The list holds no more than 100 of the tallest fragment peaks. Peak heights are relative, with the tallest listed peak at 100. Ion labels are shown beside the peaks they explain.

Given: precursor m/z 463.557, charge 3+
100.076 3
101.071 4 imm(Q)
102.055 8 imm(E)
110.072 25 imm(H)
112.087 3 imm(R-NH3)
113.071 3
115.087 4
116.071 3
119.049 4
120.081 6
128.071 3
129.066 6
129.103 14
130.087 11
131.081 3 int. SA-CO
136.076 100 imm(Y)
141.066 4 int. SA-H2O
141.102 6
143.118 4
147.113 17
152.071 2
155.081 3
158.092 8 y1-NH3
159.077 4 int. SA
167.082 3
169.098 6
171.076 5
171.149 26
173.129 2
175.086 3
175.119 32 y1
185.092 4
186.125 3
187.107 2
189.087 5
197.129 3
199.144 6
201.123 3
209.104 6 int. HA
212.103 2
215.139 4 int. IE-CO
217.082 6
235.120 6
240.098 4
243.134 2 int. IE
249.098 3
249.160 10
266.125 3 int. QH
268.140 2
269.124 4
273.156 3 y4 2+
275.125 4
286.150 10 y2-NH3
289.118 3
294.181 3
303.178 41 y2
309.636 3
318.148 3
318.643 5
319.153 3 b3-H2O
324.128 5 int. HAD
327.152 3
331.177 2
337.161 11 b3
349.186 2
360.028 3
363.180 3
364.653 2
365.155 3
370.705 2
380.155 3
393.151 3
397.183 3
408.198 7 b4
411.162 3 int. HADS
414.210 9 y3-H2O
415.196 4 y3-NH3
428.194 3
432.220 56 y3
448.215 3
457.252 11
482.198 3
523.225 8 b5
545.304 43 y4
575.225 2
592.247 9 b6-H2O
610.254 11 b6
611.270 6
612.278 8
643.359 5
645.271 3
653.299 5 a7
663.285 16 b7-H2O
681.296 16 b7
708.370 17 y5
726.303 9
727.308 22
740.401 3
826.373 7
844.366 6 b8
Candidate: AQHADSAYIEQR 99%
Formula: C58H89N19O21 | Theoretical neutral mass: 1387.6480 Da | Cleavages seen: 9 of 11 | Source protein: Spectrin beta chain (sma-1, G5EFW3) | Observed mass: 1387.649 Da | Residues the ladder does not order: A1-H3

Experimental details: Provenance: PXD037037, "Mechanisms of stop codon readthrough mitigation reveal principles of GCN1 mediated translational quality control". The study covers Caenorhabditis elegans and Homo sapiens. The protease here was trypsin. The peptide ions were fragmented by HCD; the mass spectrometer was Q Exactive HF.